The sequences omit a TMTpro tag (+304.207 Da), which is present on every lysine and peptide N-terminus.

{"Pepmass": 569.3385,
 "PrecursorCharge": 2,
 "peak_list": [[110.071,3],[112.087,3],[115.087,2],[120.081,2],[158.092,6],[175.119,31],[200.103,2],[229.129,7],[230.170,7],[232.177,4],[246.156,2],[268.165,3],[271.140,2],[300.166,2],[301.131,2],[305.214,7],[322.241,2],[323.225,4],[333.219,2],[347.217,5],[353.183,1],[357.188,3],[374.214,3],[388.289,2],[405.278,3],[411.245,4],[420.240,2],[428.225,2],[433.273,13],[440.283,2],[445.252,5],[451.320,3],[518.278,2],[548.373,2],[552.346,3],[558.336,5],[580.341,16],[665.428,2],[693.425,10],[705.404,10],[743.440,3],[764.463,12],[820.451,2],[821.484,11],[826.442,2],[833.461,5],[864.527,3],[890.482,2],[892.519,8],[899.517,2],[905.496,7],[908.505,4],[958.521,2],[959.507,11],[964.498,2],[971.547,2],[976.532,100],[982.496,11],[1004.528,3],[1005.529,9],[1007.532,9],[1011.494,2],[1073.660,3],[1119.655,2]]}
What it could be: {"VAW(+3.99)VQAR": 0.85}
Chemical formula: C45[13C]7H85N13[15N]2O13 | Species: Mus musculus
Labelled peaks:
* 175.119 = y1
* 246.156 = y2
* 374.214 = y3
* 764.463 = b4
* 892.519 = b5
* 158.092 = y1-17
* 229.129 = y2-17
* 357.188 = y3-17
* 864.527 = a5
* 112.087 = imm R-17
* 305.214 = cleaved tag

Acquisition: Sample organism: Mus musculus. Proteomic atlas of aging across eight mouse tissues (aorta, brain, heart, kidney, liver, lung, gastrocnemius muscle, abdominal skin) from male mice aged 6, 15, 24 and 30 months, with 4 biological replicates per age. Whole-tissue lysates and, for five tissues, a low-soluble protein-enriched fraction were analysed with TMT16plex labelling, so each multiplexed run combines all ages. Sample details: strain: C57BL/6J; genotype: wild type; mixed in run: ages 6, 15, 24 and 30 months. Digestion enzyme: trypsin. Source instrument: Orbitrap Fusion Lumos.